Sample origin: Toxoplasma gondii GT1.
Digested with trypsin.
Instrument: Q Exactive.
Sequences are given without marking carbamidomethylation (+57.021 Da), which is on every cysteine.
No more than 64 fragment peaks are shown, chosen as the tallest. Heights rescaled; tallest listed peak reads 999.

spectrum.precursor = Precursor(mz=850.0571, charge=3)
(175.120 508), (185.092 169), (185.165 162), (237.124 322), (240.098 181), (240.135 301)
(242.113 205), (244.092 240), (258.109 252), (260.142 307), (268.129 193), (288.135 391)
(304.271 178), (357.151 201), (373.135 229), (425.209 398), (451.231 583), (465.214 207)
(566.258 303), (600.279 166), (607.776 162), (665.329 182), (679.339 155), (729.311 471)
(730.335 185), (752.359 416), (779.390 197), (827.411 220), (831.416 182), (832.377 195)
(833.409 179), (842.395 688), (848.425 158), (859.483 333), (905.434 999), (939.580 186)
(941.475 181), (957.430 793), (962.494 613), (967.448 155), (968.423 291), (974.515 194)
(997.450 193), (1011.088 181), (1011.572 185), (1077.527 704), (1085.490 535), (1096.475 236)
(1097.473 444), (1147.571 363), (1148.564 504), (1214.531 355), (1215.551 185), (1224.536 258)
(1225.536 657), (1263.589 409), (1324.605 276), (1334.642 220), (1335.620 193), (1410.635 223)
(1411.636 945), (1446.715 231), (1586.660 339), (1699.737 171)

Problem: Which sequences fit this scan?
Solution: GQREEEIDQEADADLPSVDFER
P(correct): 99%
Other possibilities: none

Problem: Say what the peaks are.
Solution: b(8) 957.430, y(9) 1077.527, b(7) 842.395, y(8) 962.494, y(3) 451.231, b(9) 1085.490, y(1) 175.120, y(10) 1148.564, b(6) 729.311, y(6) 752.359, y(11) 1263.589, y(7)^2 425.209, b(10) 1214.531, b(14) 1586.660, y(4) 566.258, QE internal 258.109, DQ internal 244.092, DQE internal 373.135, y(12) 1334.642, y(7)-NH3 832.377, y(5) 665.329, QE-H2O internal 240.098, b(15) 1699.737, PS internal 185.092, b(5) 600.279, b(10)^2 607.776

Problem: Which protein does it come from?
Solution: DNA replication licensing factor MCM6 (TGGT1_219860, S7V1T5), residues 948 to 969.

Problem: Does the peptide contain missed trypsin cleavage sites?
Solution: 1, after R3.

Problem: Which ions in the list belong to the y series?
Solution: y1, y3, y4, y5, y6, y7, y8, y9, y10, y11 and y12.